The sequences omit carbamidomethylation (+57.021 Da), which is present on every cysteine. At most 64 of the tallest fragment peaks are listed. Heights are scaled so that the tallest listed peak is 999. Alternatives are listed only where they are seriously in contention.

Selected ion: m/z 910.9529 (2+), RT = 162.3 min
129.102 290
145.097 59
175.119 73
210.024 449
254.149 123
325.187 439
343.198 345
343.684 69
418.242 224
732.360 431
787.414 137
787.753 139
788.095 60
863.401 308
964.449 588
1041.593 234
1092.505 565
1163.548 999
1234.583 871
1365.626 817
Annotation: 175.12 [y1 +R], 418.24 [y4 +TAA], 732.36 [y8], 863.40 [y9 +M], 964.45 [y10 +T], 1092.51 [y11 +Q], 1163.55 [y12 +A], 1234.58 [y13 +A], 1365.63 [y14 +M], 343.20 [b4], 254.15 [b3-H2O], 325.19 [b4-H2O]
Suggested sequence: GITALMAAQTMGAADTAAR
ID confidence: 0.99
Modified residues: none; Elemental formula: C74H129N23O26S2; Monoisotopic mass: 1819.8921 Da; Intensity explained: 80%; Backbone bonds with an ion: 10 of 18; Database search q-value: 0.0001; Protein match: Uncharacterized protein (PP_1834, Q88LU3); Order not shown by the fragments: G1-A4, G12-D15, T16-A18

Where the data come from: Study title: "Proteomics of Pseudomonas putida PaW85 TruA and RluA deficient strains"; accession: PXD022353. Sample organism: Pseudomonas putida KT2440. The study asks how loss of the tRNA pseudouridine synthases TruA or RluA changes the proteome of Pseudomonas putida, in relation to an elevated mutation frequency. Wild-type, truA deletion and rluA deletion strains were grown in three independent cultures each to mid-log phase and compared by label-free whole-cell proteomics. Conditions of this sample: strain: PaW85 (KT2440 isogenic); material: whole cells; genotype: wild type; medium: M9 glucose + casamino acids; time: mid-log phase. The protease here was trypsin. Note that the instrument was LTQ Orbitrap XL.